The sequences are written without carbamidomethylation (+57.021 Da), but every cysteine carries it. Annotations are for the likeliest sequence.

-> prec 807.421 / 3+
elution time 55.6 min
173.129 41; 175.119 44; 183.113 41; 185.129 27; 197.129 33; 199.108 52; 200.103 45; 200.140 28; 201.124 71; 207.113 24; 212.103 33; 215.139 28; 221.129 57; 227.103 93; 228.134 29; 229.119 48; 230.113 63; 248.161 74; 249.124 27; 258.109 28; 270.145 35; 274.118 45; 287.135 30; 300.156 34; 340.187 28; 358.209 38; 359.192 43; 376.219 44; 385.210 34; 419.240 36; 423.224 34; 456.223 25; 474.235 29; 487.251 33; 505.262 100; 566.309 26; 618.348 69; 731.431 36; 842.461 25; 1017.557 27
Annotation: a(2) = 173.13 | b(2)-H2O = 183.11 | int(LT-H2O) = 197.13 | int(PE-CO) = 199.11 | int(AQ) = 200.10 | b(2) = 201.12 | int(NP) = 212.10 | int(LT) = 215.14 | int(TF-CO) = 221.13 | int(PE) = 227.10 | int(ID) = 229.12 | int(QT) = 230.11 | y(2) = 248.16 | int(TF) = 249.12 | int(EQ) = 258.11 | b(3)-H2O = 270.15 | int(SW) = 274.12 | int(SAQ) = 287.14 | int(PEL) = 340.19 | y(3)-H2O = 358.21 | y(3)-NH3 = 359.19 | y(3) = 376.22 | b(4)-H2O = 456.22 | b(4) = 474.24 | y(4)-H2O = 487.25 | y(4) = 505.26 | y(5) = 618.35 | y(6) = 731.43 | y(7)-NH3 = 842.46 | y(9) = 1017.56
Match: LSSWIDNPELTFSAQLLEQTK (prob. 0.90)
Modifications: none
Cleavages seen: 8 of 20
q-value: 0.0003
From protein: Glutamate--cysteine ligase (gshA, A0AAW4BBX1)
Protein positions: 434-454

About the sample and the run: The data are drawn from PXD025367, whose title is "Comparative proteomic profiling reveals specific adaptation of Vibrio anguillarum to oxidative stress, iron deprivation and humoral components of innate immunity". Sample source (organism): Vibrio anguillarum. The protease used was trypsin. Instrument used: Q Exactive. Fragmentation used: HCD.